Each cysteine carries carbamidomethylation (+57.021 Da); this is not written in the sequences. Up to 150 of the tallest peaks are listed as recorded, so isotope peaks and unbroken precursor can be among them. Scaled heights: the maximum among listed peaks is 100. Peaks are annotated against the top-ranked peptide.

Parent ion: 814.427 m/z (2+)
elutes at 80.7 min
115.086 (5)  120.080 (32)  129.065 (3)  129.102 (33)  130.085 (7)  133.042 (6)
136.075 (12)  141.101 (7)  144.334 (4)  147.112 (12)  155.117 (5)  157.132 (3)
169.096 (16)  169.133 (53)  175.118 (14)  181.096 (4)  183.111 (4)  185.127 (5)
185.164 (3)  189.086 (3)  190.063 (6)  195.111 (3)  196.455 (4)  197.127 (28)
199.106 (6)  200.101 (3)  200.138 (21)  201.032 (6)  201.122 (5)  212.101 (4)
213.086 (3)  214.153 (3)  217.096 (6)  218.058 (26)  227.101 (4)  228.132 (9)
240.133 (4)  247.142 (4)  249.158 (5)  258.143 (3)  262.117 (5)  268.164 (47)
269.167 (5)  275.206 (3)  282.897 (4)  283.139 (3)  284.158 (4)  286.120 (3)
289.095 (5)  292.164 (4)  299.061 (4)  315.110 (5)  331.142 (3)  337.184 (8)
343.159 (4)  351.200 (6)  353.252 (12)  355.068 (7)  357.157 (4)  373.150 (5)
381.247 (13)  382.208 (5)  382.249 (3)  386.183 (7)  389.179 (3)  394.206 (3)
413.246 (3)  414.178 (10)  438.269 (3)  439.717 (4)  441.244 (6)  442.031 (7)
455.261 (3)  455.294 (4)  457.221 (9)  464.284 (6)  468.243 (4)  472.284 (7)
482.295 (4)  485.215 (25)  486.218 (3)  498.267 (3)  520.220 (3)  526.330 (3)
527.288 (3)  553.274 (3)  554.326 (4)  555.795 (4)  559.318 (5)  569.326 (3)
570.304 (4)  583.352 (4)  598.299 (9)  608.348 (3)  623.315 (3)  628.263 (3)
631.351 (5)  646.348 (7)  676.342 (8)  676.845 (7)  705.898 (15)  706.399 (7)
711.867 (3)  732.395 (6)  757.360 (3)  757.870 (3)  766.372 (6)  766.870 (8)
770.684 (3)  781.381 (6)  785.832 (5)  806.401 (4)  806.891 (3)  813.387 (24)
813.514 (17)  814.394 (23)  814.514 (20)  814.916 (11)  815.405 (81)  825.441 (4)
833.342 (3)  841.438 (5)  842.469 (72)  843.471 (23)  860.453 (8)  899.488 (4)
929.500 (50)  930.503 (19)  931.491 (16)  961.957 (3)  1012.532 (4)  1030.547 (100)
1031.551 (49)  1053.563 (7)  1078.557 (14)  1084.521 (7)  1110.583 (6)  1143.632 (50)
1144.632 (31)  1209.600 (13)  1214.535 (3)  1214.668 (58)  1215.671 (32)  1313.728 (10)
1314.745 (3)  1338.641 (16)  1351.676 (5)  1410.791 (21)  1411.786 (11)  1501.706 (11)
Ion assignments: y1 = 175.118, y4 = 472.284, y5 = 559.318, y6 = 646.348, y8 = 842.469, y9 = 929.500, y10 = 1030.547, y11 = 1143.632, y12 = 1214.668, y13 = 1313.728, y14 = 1410.791, y14 2+ = 705.898, b2 = 218.058, b3 = 315.110, b4 = 414.178, b5 = 485.215, b6 = 598.299, y4-NH3 = 455.261, y8-NH3 = 825.441, y10-H2O = 1012.532, a2 = 190.063, a4 = 386.183, a5 = 457.221, a6 = 570.304, int. AI-CO = 157.132, int. PV-CO = 169.133, int. IS-H2O = 183.111, int. AI = 185.127, int. TS = 189.086, int. PV = 197.127, int. IS = 201.122, int. PVA = 268.164, int. SPV = 284.158, int. CPV = 357.157, int. PVAI = 381.247, int. PVSSP = 468.243, int. PVAIT = 482.295, int. PVAITS = 569.326, immonium C(cam) = 133.042, int. PVA iso1 = 269.167, int. PVAI iso1 = 382.249, b5 iso1 = 486.218, y14 2+ iso1 = 706.399, y8 iso1 = 843.471, y9 iso1 = 930.503, y10 iso1 = 1031.551, y11 iso1 = 1144.632, y12 iso1 = 1215.671, y14 iso1 = 1411.786
Match: GCPVAITSPVSSPISR, 0.99
Elemental formula: C69H118N20O23S
Calculated monoisotopic mass: 1626.8399 Da
Matched intensity: 54%
Cleavages seen: 11 of 15
Protein match: VRK serine/threonine kinase 3 (vrk3, A0A671YKY3)
Protein positions: 204-219
Organism: Sparus aurata
Neutral mass: 1626.839 Da
Termini: one end was not made by the enzyme

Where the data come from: This one is from Sparus aurata. Sample details: material: skin mucus; treatment: hypoxia. The proteins underwent trypsin digestion. Spectra were acquired on Q Exactive.